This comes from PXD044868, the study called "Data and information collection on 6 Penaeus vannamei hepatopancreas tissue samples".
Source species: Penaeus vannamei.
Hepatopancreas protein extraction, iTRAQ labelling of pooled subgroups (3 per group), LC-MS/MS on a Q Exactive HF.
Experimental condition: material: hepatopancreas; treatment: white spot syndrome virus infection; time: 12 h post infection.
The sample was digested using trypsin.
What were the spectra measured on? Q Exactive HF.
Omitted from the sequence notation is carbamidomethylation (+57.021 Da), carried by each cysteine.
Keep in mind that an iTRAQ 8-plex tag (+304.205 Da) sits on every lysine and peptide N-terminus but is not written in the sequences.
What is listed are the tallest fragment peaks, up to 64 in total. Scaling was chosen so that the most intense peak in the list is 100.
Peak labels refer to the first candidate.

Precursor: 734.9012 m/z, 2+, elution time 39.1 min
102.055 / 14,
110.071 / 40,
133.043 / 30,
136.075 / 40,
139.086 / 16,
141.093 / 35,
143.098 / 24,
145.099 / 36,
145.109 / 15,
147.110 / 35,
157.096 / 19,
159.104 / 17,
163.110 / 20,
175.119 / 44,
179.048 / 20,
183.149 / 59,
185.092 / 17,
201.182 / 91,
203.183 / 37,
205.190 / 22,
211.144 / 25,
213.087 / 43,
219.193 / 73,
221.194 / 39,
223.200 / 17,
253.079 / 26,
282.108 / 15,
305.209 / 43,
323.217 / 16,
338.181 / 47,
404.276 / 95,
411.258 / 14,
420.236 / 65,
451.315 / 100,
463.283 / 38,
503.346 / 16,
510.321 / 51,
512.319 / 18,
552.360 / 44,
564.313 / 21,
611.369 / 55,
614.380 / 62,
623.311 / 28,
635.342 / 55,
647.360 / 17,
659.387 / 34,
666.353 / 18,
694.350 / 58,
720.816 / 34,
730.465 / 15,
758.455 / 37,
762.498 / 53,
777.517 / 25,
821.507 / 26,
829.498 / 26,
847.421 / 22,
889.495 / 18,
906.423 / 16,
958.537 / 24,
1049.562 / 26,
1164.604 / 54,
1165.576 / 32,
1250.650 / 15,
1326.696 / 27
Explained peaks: 175.119 = y1 | 338.181 = y2 | 1049.562 = y8 | 420.236 = b1 | 647.360 = b3 | 889.495 = b5 | 102.055 = E immonium | 136.075 = Y immonium
Top hit: DVQLELEYR (90%)
Elemental formula: C58[13C]7H105N16[15N]O21; Calculated monoisotopic mass: 1467.7876 Da; Mass error: +0.2 ppm; Backbone bonds with an ion: 5 of 8; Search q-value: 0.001; Taxon: Penaeus vannamei; Observed mass: 1467.788 Da; Residues the ladder does not order: V2-Q3, L4-E5, L6-E7